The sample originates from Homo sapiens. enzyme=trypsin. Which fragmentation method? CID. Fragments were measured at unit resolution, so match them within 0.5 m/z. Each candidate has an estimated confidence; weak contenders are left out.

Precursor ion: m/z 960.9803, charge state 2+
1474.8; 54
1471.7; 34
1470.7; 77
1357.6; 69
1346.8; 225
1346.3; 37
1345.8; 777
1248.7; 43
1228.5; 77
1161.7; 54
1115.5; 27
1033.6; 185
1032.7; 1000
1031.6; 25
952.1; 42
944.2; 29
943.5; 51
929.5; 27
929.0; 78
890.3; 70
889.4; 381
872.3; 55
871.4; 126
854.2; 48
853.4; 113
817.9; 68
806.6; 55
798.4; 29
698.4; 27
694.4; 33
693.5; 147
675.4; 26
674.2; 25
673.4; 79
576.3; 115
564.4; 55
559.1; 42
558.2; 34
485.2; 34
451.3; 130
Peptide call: SQAC(cam)EPSEPEIEIK(tmtpro)
Assignment confidence: 99%
PTMs: carbamidomethylation on C4 and a TMTpro tag on K14
Formula: C75[13C]7H134N18[15N]2O30S
Precursor mass error: -0.5 ppm
Intensity explained: 83%
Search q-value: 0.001
Protein match: DNA (cytosine-5)-methyltransferase 1 (DNMT1, P26358)
Position in protein: 1122-1135
Organism: Homo sapiens
Peak identities: y6 = 1032.7, y9 = 1345.8, b8 = 889.4, y6 M+1 = 1033.6, y3 = 693.5, y1 = 451.3, b8-H2O = 871.4, b5 = 576.3, y12++ = 853.4, b11 = 1228.5, b13 = 1470.7, b8 M+1 = 890.3, b12 = 1357.6, y11++ = 817.9, y2 = 564.4, y4 = 806.6, y7 = 1161.7, y10 = 1474.8, y8 = 1248.7, precursor-H2O++ = 952.1, b5-NH3 = 559.1, b5-H2O = 558.2, b13 M+1 = 1471.7, y3 M+1 = 694.4, b10 = 1115.5